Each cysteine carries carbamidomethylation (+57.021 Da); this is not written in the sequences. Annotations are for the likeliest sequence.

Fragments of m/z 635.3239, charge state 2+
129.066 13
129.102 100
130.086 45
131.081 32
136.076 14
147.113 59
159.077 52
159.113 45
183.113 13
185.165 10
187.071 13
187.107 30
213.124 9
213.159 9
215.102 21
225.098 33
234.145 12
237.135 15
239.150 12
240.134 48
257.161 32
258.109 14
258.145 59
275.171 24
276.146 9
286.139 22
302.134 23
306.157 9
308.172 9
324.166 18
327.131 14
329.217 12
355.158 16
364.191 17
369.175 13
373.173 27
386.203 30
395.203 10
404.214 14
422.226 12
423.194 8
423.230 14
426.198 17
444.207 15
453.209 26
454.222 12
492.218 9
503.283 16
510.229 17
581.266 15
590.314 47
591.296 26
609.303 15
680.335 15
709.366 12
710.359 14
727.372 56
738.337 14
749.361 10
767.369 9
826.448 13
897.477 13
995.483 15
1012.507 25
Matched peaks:
- 129.102: y(1)-H2O
- 130.086: y(1)-NH3
- 131.081: a(2)
- 147.113: y(1)
- 159.077: b(2)
- 159.113: internal SV-CO
- 187.071: internal DA
- 187.107: internal SV
- 215.102: internal VD
- 225.098: internal HS
- 237.135: internal VH
- 240.134: b(3)-H2O
- 257.161: y(2)-H2O
- 258.109: internal EQ
- 258.145: b(3)
- 275.171: y(2)
- 286.139: internal VDA
- 302.134: internal SVD
- 306.157: internal VHS-H2O
- 308.172: internal AVH
- 324.166: internal VHS
- 355.158: b(4)-H2O
- 364.191: y(6)^2
- 373.173: b(4)
- 386.203: y(3)-H2O
- 395.203: internal AVHS
- 404.214: y(3)
- 426.198: b(5)-H2O
- 444.207: b(5)
- 453.209: internal HSVE
- 503.283: y(4)
- 590.314: y(5)
- 591.296: y(11)-NH3^2
- 680.335: b(7)
- 709.366: y(6)-H2O
- 727.372: y(6)
- 749.361: b(8)-H2O
- 767.369: b(8)
- 826.448: y(7)
- 897.477: y(8)
- 995.483: b(10)
- 1012.507: y(9)
Peptide call: ASVDAVHSVEQK
How sure: 0.99
PTMs: none; Intensity explained: 81%; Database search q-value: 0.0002; Protein: Citrate lyase, beta subunit (citE, Q73M77); Taxon: Treponema denticola

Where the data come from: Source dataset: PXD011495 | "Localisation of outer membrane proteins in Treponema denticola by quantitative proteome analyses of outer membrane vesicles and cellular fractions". Sample: Treponema denticola ATCC 35405. Conditions of this sample: strain: ATCC 35405. The protein sample was treated with trypsin for digestion. The instrument used was Q Exactive.